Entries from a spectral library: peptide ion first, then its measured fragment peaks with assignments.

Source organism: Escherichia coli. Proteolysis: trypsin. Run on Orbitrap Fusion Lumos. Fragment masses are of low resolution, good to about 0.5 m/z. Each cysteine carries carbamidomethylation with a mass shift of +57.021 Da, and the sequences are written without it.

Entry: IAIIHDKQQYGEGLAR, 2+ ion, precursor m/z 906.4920
157.12 : 23 a2 or y1-H2O
166.09 : 12
171.16 : 19
175.07 : 46 y1
178.15 : 14
181.13 : 11
185.13 : 100 b2
186.27 : 14
221.20 : 14
223.15 : 19
229.09 : 15 y2-NH3
240.00 : 14
244.09 : 24
251.13 : 18
252.93 : 27
253.24 : 34
254.09 : 13
257.07 : 12
276.21 : 14
298.24 : 44 b3
346.08 : 12
354.02 : 12
355.17 : 13
357.12 : 11
359.15 : 15 y3
364.25 : 13
366.19 : 21
381.22 : 11
384.12 : 11
390.23 : 14
400.15 : 11
413.06 : 11
416.24 : 35 y4
446.19 : 11
451.19 : 12
458.25 : 12
530.16 : 13
548.21 : 13 b5
575.28 : 14 y10++
602.25 : 20 y6
629.93 : 11
688.05 : 12
765.22 : 22 y7
766.07 : 12 y7 13C
780.64 : 12
842.31 : 11
888.56 : 17
893.43 : 24 y8
1003.35 : 12
1004.62 : 13
1021.37 : 41 y9
1022.44 : 11 y9 13C
1149.54 : 71 y10
1150.52 : 43 y10 13C
1193.27 : 16
1246.43 : 12
1264.44 : 53 y11
1264.75 : 30
1265.55 : 38
1384.66 : 15 y12-NH3
1401.70 : 94 y12
1402.48 : 16
1777.49 : 13
1788.09 : 13
Match probability: 99%

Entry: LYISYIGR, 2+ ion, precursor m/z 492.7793
102.09 : 12
110.13 : 64
112.09 : 12
120.15 : 65
129.09 : 57
130.12 : 31
136.07 : 100 Y immonium
143.08 : 38
147.16 : 19
155.02 : 11
157.07 : 22 y1-H2O
158.03 : 17
159.12 : 17
169.16 : 11
171.12 : 18
173.03 : 11
175.12 : 68 y1
176.11 : 11
183.17 : 20
185.12 : 21
186.08 : 17
199.18 : 14
200.09 : 11
201.13 : 19
204.13 : 12
207.18 : 13
209.10 : 12
213.18 : 18
215.20 : 24
216.02 : 14
217.10 : 14
223.09 : 17
226.16 : 12
227.11 : 12
233.19 : 11
235.06 : 13
243.06 : 18
249.13 : 75 a2
250.17 : 20
251.13 : 18
252.12 : 12
258.04 : 12
269.03 : 16
276.14 : 16
277.12 : 21 b2
284.16 : 13
305.16 : 15
308.15 : 13
327.15 : 12 y3-H2O
328.22 : 20 y3-NH3
345.20 : 17 y3
346.21 : 19
364.23 : 11
377.14 : 17
428.24 : 20
429.33 : 14
475.18 : 11
508.26 : 18 y4
578.28 : 11 y5-NH3
595.29 : 45 y5
596.24 : 16 y5 13C
708.35 : 64 y6
709.29 : 17 y6 13C
871.37 : 14 y7
Match probability: 99%

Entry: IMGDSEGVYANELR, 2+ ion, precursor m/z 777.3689
136.09 : 39 Y immonium
147.09 : 16
157.11 : 18 y1-H2O
158.17 : 18
159.12 : 20
169.16 : 100
173.04 : 15
175.13 : 76 y1
185.15 : 14
187.15 : 17
189.07 : 12
197.16 : 13
203.08 : 11
217.20 : 77 a2
223.11 : 18
226.18 : 16
227.09 : 14
228.13 : 18
235.12 : 14
242.06 : 11
244.11 : 20
245.18 : 15
258.06 : 11
268.15 : 11
271.17 : 16 y2-NH3
272.13 : 11
274.10 : 23 a3
287.12 : 13
288.20 : 49 y2
290.03 : 12
298.12 : 13
299.18 : 14
300.16 : 12
302.13 : 14 b3
304.11 : 19
312.03 : 15
316.20 : 16
320.15 : 13
341.11 : 11
345.14 : 11
353.08 : 11
365.17 : 11
382.19 : 11
389.16 : 17 a4
391.15 : 13
400.02 : 13
417.07 : 13 b4 or y3
419.12 : 12
449.17 : 14
478.20 : 16
486.12 : 11 b5-H2O
532.26 : 12
542.23 : 18
545.25 : 12
546.23 : 20
602.28 : 24 y5
714.42 : 12
765.35 : 50 y6
914.37 : 12
921.43 : 52 y8
1137.47 : 38 y10
1138.43 : 18 y10 13C
1252.42 : 13 y11
1309.49 : 58 y12
Match probability: 99%

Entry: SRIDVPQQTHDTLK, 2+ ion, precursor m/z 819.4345
136.04 : 10
147.15 : 22 y1
157.09 : 11
175.05 : 32
199.17 : 12
215.22 : 12
227.13 : 30 b2-NH3
239.13 : 15
243.14 : 13 y2-NH3
244.12 : 17 b2
249.12 : 24
253.05 : 16
255.17 : 15
260.10 : 10 y2
284.06 : 11
310.13 : 10
325.03 : 16
326.13 : 14
334.76 : 9
341.19 : 12
346.18 : 12
354.15 : 20
357.17 : 15 b3
361.26 : 16 y3
362.14 : 33
400.26 : 13
402.22 : 14
422.10 : 14
437.13 : 17
455.19 : 23 b4-NH3
469.99 : 10
472.27 : 100 b4
473.24 : 9 b4 13C
475.27 : 15
476.23 : 15
477.03 : 11
571.26 : 50 b5
572.22 : 11 b5 13C
572.70 : 9
601.34 : 11
603.25 : 10
632.74 : 11
640.23 : 13
641.23 : 13
680.86 : 17
681.51 : 15
701.74 : 13
703.25 : 10
707.15 : 10
711.19 : 10
753.31 : 15
755.40 : 33
768.33 : 16
796.27 : 17 b7
802.40 : 10
896.37 : 16
924.33 : 23 b8
926.44 : 9
981.31 : 18
997.42 : 20
1007.35 : 10
1025.46 : 17 b9
1067.46 : 12 y9
1162.62 : 9 b10
Match probability: 99%